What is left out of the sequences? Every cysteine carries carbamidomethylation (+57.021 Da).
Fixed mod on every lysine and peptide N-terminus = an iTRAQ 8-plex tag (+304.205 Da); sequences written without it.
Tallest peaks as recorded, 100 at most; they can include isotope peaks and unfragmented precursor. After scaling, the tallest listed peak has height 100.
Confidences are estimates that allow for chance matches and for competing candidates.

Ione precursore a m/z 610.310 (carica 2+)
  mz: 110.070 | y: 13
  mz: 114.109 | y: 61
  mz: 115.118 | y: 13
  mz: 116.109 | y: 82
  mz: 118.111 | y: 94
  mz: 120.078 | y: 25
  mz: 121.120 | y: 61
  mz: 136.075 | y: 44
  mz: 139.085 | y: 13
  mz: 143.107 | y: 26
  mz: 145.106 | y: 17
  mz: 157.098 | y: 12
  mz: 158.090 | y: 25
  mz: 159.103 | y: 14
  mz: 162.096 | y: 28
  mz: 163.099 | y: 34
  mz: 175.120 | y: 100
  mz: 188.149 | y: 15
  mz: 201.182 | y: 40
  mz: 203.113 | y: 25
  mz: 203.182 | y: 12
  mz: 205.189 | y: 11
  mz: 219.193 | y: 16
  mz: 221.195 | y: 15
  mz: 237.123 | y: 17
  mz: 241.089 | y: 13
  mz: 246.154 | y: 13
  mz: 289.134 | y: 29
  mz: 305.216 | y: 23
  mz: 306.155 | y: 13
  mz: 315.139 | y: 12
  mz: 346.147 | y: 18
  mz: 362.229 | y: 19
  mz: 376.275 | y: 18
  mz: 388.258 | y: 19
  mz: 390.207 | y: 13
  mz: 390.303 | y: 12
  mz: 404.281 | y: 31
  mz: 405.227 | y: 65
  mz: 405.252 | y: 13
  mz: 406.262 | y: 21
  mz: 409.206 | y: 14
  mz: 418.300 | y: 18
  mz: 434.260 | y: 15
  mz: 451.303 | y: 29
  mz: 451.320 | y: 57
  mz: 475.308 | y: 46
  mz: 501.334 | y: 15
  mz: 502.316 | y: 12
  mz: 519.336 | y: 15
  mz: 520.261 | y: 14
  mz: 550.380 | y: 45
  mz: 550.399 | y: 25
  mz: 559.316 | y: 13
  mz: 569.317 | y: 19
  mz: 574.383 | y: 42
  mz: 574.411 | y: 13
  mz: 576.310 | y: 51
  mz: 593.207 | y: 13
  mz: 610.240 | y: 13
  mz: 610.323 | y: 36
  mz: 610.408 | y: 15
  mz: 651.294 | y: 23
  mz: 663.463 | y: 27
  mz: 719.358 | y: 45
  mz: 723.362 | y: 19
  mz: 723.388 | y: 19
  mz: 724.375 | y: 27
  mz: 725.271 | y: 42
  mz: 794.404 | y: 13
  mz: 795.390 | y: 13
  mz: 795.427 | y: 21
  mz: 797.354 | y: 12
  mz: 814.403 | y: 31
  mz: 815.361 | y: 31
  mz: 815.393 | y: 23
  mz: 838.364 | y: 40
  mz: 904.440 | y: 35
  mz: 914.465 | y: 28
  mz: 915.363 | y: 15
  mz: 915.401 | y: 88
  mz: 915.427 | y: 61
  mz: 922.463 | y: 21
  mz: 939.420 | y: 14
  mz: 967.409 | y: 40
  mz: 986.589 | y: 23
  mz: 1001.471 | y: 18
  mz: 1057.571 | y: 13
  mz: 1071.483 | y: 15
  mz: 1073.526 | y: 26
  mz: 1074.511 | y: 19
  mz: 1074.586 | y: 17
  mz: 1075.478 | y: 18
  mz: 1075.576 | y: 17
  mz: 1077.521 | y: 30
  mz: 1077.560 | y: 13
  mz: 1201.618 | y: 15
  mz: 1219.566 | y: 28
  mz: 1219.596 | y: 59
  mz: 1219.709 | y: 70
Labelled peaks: 175.12 y1; 306.16 y2; 405.23 y3; 520.26 y4; 651.29 y5; 406.26 b1; 569.32 b2; 815.39 b4; 914.47 b5; 158.09 y1-17; 289.13 y2-17; 136.08 Y immonium; 114.11 tag reporter; 115.12 tag reporter; 116.11 tag reporter; 118.11 tag reporter; 121.12 tag reporter
Putative peptide: TYMDVMR, 99%
Modifications: only the fixed ones | Share of listed intensity explained: 26% | Bond coverage: 6 of 6 | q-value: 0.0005 | From protein: Splicing factor 3b subunit 1 (SF3B1, A0ABI7YAB4) | Position in protein: 165-171 | Species: Felis catus

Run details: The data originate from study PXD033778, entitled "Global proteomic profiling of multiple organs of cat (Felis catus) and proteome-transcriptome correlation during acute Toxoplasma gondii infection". The sample was prepared from Felis catus. Sample details: time: 7 days post-infection. Enzyme: trypsin. Instrument | TripleTOF 5600.